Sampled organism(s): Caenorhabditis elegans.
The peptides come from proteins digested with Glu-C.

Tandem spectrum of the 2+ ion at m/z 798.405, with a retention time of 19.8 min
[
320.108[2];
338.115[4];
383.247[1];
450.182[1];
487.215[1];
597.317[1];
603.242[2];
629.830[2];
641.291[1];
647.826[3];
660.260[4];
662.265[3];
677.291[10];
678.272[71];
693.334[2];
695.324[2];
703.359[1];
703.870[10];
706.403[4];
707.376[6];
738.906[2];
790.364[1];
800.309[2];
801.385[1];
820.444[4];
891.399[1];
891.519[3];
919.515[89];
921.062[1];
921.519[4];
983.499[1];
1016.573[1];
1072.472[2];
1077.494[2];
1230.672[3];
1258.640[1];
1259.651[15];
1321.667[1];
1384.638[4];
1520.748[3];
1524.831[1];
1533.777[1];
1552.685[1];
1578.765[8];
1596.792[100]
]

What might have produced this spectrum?
VIGIHWGGVPNEFNG - almost certain

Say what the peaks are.
mz,ion
660.260,y6-NH3
677.291,y6
703.870,b13²⁺
706.403,b6
820.444,b8
891.519,a9
919.515,b9
1016.573,b10
1259.651,b12
1520.748,b14